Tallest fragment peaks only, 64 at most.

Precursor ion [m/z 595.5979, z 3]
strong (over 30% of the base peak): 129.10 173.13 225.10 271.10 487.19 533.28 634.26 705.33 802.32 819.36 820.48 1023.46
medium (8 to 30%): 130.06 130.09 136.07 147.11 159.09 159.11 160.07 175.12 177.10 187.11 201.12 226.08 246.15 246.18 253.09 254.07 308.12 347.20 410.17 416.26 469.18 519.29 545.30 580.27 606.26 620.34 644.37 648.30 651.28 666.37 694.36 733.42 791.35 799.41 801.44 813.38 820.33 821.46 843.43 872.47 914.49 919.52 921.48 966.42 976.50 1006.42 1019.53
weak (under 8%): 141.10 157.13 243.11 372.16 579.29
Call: HSFDFQGFNGDWTAR 0.99
Formula: C81H105N23O24
Calculated mass: 1783.7703 Da
Error: +0.9 ppm
Intensity explained: 38%
Bond coverage: 12 of 14
Observed mass: 1783.772 Da
Residues whose order the peaks leave open: H1-S2, F8-N9
Marked peaks: imm(W) = 159.09, y1 = 175.12, b2 = 225.10, y2 = 246.15, y3 = 347.20, b3 = 372.16, b7^2 = 410.17, b4-18 = 469.18, b4 = 487.19, y4 = 533.28, a5 = 606.26, b5 = 634.26, y5 = 648.30, y6 = 705.33, y9-17 = 1006.42, y9 = 1023.46

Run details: The sample was prepared from Homo sapiens. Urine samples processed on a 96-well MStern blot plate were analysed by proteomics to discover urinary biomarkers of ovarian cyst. The sample: material: urine; method: MStern blot, Q Exactive, 75 min gradient, DDA. The data were collected using HCD fragmentation.